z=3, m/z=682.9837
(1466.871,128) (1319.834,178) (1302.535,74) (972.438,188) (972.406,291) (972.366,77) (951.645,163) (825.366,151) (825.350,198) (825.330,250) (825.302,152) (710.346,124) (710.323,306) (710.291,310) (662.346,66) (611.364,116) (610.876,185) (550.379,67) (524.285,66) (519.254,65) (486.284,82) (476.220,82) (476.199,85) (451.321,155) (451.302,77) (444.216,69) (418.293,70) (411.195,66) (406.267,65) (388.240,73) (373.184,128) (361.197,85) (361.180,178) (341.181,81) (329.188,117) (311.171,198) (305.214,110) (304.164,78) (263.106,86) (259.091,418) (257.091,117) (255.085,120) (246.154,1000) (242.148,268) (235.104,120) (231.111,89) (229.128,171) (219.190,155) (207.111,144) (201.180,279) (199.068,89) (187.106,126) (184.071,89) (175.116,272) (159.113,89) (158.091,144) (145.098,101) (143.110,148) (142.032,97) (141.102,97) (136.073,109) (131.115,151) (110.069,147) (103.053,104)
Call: LQSVFGLNSEFDSFDDAR, firm, 99%
Molecular formula: C90H131N23O32
Error: -1.8 ppm
Share of listed intensity explained: 35%
Bond coverage: 10 of 17
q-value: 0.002
Explained peaks:
m/z 158.091: y1-17
m/z 175.116: y1
m/z 229.128: y2-17
m/z 242.148: b2
m/z 246.154: y2
m/z 304.164: int. VFG
m/z 311.171: b3-18
m/z 329.188: b3
m/z 361.180: y3
m/z 476.199: y4
m/z 710.323: y6
m/z 825.330: y7
m/z 972.406: y8
m/z 1302.535: y11

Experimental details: The sample is from Arachis hypogaea. Sample details: run type: fraction series; material: shell; extract: high-pH reversed-phase peptide fraction; itraq channels: mixed treatment conditions. Digestion enzyme: trypsin. MS instrument: TripleTOF 5600.